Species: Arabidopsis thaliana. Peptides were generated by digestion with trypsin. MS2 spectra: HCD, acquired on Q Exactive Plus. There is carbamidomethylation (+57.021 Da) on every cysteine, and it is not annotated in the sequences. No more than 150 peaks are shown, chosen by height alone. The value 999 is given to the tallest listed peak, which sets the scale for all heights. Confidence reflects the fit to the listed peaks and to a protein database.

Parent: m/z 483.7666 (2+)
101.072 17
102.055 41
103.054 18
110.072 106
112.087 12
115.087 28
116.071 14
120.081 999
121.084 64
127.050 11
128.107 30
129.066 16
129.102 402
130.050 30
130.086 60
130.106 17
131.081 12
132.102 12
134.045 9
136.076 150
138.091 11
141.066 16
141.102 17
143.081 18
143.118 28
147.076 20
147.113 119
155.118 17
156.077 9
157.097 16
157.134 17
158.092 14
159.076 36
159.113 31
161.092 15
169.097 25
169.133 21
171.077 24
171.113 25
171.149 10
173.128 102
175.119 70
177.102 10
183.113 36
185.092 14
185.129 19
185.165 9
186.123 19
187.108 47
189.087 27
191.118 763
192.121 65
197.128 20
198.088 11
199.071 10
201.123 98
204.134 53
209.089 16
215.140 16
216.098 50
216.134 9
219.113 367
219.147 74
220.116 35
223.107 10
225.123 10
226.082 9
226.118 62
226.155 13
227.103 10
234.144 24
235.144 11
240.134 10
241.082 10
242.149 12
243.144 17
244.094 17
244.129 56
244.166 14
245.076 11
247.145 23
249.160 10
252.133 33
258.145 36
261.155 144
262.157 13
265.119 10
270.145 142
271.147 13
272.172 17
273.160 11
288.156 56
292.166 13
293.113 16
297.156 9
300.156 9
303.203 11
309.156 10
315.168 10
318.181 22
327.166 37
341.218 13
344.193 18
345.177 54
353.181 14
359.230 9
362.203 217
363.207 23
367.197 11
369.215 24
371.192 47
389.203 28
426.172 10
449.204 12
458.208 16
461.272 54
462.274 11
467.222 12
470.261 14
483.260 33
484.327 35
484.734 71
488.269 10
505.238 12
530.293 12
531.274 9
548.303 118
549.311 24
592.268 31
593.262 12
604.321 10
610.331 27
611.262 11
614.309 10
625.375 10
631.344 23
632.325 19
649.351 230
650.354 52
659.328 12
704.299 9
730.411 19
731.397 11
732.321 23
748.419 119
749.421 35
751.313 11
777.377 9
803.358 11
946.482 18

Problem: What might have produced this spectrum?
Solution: AFVTSVTNK (confidence 0.99)

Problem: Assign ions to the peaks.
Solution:
ion	m/z
immonium F	120.081
immonium F isotope	121.084
y1-H2O	129.102
y1-NH3	130.086
y1-H2O isotope	130.106
y1	147.113
SV-CO internal	159.113
TS-CO internal	161.092
SV-H2O internal	169.097
TS-H2O internal	171.077
VT-CO internal	173.128
VT-H2O internal	183.113
SV internal	187.108
TS internal	189.087
a2	191.118
a2 isotope	192.121
TN-H2O internal	198.088
VT internal	201.123
TN internal	216.098
b2	219.113
b2 isotope	220.116
y2-H2O	243.144
y2-NH3	244.129
FV internal	247.145
y2	261.155
y2 isotope	262.157
VTS-H2O internal	270.145
VTS-H2O internal isotope	271.147
VTS internal	288.156
VTN-H2O internal	297.156
VTN internal	315.168
b3	318.181
y3-H2O	344.193
y3-NH3	345.177
y3	362.203
y3 isotope	363.207
TSVT internal	389.203
y4	461.272
y4 isotope	462.274
y5-H2O	530.293
y5-NH3	531.274
y5	548.303
y5 isotope	549.311
y6-H2O	631.344
y6-NH3	632.325
y6	649.351
y6 isotope	650.354
y7-H2O	730.411
y7-NH3	731.397
y7	748.419
y7 isotope	749.421

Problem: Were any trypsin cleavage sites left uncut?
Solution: Missed cleavages: none.

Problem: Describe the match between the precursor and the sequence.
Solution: Calculation gives m/z 483.7664, hence an error of +0.5 ppm.

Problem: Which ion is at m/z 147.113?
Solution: m/z 147.113 is assigned as y1, that is, the last residue (K), charge 1+.